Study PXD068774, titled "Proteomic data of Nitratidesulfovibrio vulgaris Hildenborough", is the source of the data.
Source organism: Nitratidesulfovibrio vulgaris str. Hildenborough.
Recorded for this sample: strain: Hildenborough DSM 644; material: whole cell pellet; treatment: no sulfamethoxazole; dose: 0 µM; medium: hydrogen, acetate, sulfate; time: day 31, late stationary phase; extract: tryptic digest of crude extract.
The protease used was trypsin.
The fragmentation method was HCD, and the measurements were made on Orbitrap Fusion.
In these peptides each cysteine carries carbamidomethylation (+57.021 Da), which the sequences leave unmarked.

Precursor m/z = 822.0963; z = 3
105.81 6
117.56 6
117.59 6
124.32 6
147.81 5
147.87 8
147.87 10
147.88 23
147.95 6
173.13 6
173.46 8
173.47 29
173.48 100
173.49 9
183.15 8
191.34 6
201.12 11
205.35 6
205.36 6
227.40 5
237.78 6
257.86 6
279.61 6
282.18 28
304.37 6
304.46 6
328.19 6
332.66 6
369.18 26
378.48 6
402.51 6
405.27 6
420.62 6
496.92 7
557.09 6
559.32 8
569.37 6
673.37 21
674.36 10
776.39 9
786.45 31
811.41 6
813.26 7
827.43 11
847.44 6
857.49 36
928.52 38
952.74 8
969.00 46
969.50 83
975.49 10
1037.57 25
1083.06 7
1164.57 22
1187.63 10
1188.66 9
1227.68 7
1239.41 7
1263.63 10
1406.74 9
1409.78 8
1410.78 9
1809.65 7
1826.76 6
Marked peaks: 173.13 is a2, 201.12 is b2, 282.18 is b3-H2O, 969.00 is y18(2+), 969.50 is y18(2+) 13C, 1083.06 is y20(2+), 1164.57 is y10, 1263.63 is y11
Candidate: VTVLDPGGTTFLVGEQVDKGEFR [0.60]